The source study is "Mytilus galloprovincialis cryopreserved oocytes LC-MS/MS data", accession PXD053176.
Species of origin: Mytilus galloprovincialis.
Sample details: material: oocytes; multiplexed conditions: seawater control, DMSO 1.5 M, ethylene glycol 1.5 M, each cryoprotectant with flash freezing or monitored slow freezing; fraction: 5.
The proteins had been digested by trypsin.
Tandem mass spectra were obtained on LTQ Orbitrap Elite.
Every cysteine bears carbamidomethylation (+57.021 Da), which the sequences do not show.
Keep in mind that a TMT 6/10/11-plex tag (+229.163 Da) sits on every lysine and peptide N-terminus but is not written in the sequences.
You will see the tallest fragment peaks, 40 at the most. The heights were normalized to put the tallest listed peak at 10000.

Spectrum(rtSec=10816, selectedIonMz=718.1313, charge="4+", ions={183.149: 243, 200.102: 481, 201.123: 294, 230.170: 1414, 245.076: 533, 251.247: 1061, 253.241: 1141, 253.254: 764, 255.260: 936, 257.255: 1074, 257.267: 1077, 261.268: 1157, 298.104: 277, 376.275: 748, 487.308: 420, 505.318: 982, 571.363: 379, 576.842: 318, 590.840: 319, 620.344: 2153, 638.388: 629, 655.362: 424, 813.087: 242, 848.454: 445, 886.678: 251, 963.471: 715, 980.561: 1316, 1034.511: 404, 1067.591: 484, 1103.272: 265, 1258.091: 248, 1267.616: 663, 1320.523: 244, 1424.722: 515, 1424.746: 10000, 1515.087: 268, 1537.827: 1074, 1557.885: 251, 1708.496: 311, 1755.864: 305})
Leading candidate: KMFDSIEDIVAQADEVDEK - secure, 99%
PTMs: only the fixed ones; Formula: C117[13C]12H208N25[15N]3O42S; Calculated monoisotopic mass: 2868.5035 Da; Error: -2.6 ppm; Explained intensity: 64%; Cleavages seen: 12 of 18; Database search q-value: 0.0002; Source protein: Dolichyl-diphosphooligosaccharide--protein glycosyltransferase subunit 2 (MGAL_10B046486, A0A8B6DX16); Species: Mytilus galloprovincialis
Peak identities: {"internal AQ": 200.102, "internal SI": 201.123, "tag ion": 230.170, "internal ED": 245.076, "y1": 376.275, "y2-H2O": 487.308, "y2": 505.318, "b6(2+)": 590.840, "y3": 620.344, "b7(2+)": 655.362, "y5": 848.454, "y6": 963.471, "b4": 980.561, "y7": 1034.511, "b5": 1067.591, "b8": 1424.746, "b9": 1537.827}